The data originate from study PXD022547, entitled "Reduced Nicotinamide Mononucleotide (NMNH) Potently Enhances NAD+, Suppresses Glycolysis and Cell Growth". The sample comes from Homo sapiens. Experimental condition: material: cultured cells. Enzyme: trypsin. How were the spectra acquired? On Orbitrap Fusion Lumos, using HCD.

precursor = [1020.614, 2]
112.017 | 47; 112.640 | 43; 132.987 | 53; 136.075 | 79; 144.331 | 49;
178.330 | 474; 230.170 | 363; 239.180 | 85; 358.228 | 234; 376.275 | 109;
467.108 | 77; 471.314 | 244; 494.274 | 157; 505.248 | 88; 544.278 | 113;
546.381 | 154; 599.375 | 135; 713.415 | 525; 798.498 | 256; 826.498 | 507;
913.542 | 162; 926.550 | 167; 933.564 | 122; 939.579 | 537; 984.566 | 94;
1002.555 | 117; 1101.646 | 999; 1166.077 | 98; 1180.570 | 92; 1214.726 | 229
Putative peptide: (tmt)-GALQNIIPASTGAAK(tmt)AV [high]
Modifications: a TMT 6/10/11-plex tag on the N-terminus and a TMT 6/10/11-plex tag on K15; Chemical formula: C85[13C]8H160N22[15N]2O26; Monoisotopic mass: 2039.2145 Da; Bond coverage: 9 of 16; Protein's organism: Homo sapiens; Observed mass: 2039.213 Da; Cleavage: one end was not made by the enzyme; Order not fixed by the main ion series: G1-A2, P8-A9, S10-A14, A16-V17
Peaks accounted for: 546.381 y_3 | 933.564 y_8 | 1101.646 y_10 | 1214.726 y_11 | 358.228 b_2 | 471.314 b_3 | 599.375 b_4 | 713.415 b_5 | 826.498 b_6 | 939.579 b_7 | 926.550 b_15^2 | 798.498 a_6 | 230.170 whole tag